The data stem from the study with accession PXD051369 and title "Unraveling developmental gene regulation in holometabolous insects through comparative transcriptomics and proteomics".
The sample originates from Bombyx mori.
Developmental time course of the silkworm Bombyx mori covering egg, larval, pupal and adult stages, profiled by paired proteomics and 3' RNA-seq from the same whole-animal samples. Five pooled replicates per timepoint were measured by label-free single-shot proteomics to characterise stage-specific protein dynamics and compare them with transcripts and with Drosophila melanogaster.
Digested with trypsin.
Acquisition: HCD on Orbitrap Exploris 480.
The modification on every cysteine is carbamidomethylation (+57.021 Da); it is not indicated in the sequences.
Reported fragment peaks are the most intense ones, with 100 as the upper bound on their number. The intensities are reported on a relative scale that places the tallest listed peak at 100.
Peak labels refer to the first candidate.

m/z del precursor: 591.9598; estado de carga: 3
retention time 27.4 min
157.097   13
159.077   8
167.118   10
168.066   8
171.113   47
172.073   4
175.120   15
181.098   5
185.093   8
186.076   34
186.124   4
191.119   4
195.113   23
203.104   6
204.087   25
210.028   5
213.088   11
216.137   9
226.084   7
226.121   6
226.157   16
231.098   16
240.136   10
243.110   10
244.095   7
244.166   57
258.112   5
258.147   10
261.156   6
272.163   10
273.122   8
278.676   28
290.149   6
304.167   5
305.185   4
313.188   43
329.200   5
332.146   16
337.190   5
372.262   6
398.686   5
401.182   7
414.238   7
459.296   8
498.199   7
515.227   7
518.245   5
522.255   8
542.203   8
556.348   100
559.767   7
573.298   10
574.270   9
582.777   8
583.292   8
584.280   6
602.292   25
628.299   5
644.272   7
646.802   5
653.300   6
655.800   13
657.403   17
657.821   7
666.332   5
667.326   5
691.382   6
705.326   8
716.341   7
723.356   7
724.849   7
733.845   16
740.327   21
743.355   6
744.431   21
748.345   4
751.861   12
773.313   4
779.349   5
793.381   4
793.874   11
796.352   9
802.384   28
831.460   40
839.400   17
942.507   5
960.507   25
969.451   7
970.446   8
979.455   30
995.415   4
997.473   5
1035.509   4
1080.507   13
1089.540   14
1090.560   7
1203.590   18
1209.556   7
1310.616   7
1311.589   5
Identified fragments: 556.348 is y5; 244.166 is y2; 171.113 is b2; 313.188 is internal-PSK; 831.460 is y8; 278.676 is y5++; 802.384 is y15++; 602.292 is y11++; 960.507 is y9; 744.431 is y7; 1203.590 is y11; 657.403 is y6; 226.157 is y2-H2O; 1089.540 is y10; 157.097 is internal-PS-CO; 751.861 is y14++; 793.874 is y15-NH3++; 272.163 is b3; 243.110 is internal-NQ; 216.137 is internal-SK; 796.352 is b8-H2O; 185.093 is internal-PS; 273.122 is internal-TGN; 459.296 is y4; 159.077 is internal-TG; 401.182 is internal-TGNQ; 657.821 is y12-NH3++; 226.084 is internal-NE-H2O; 723.356 is y13++; 244.095 is internal-NE; 414.238 is internal-TPSK; 372.262 is y3; 743.355 is y14-NH3++; 329.200 is y6++; 666.332 is y12++; 942.507 is y9-H2O; 667.326 is b7-H2O; 793.381 is y15-H2O++; 172.073 is internal-GN
Peptide call: GLTGNQNEESSTPSKPK
Reliability: 99%
Modifications: none; Calculated monoisotopic mass: 1772.8541 Da; Error: +2.0 ppm; Explained intensity: 55%; Measured neutral mass: 1772.858 Da